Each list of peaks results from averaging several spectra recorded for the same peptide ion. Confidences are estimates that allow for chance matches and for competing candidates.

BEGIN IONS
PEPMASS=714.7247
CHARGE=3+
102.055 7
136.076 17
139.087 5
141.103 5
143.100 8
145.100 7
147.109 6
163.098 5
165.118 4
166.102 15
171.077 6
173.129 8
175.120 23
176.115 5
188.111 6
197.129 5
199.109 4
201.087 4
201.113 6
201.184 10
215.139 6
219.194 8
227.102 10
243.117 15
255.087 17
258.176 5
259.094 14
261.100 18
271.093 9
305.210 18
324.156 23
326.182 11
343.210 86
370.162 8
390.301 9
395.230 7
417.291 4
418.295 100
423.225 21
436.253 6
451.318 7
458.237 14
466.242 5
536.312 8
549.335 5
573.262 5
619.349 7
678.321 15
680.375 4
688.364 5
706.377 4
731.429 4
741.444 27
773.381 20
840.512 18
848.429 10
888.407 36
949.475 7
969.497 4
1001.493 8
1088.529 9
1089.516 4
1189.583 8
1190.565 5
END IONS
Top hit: [+304.2054]-IPPEVLTSLN[+0.9840]SIDDPAR
Est. probability: 99%
Other contenders: none
Bond coverage: 12 of 16; Protein: Lon protease (lon, P0A9M0); Stretches of unproven order: P2-E4, S11-I12, P15-A16
Annotated peaks:
102.055	imm. E
175.120	y1
197.129	internal LT-H2O
199.109	internal PE-CO
215.139	internal LT
227.102	internal PE
305.210	intact tag
324.156	internal PPE
326.182	y3-NH3
343.210	y3
390.301	a1
418.295	b1
423.225	internal PPEV
458.237	y4
536.312	internal PPEVL
573.262	y5
741.444	b4
773.381	y7
840.512	b5
888.407	y8
1001.493	y9
1088.529	y10
1089.516	y10+i
1189.583	y11

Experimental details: Source species: Escherichia coli. MS2 fragmentation method: HCD.